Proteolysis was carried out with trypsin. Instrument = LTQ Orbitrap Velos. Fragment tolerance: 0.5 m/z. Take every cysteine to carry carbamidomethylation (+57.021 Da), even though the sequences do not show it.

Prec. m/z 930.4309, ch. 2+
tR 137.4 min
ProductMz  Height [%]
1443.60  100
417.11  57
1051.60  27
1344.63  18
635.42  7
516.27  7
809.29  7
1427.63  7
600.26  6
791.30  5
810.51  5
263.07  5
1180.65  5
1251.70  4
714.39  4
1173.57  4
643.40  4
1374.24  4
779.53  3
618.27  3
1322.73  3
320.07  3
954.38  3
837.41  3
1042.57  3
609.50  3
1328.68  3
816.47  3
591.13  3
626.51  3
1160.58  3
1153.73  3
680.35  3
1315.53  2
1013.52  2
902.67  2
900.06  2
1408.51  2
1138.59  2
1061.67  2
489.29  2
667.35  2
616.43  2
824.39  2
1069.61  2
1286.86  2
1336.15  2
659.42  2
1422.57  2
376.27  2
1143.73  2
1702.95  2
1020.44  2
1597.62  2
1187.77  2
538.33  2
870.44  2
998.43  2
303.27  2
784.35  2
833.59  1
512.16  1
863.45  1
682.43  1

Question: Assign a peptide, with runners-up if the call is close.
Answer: DGSDYAAEPHTTVVPGPF
Reliability: 0.99
Also possible: -

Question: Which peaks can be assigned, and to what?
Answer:
- 263.07: y2+
- 320.07: y3+
- 417.11: y4+
- 516.27: y5+
- 954.38: y9+
- 1051.60: y10+
- 1180.65: y11+
- 1251.70: y12+
- 626.51: y12++
- 1322.73: y13+
- 680.35: b7+
- 809.29: b8+
- 1344.63: b13+
- 1443.60: b14+
- 791.30: b8-H2O+

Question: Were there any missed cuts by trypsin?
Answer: Missed cleavages: none.

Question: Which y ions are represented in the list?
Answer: y2, y3, y4, y5, y9, y10, y11, y12 and y13.

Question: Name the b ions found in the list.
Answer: b7, b8, b13 and b14.

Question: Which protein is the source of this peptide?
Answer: Protein phosphatase 2C family protein (CGC20_26850, A0A3S7WZ14), residues 276 to 293; it is shared, with other genes numbering 2.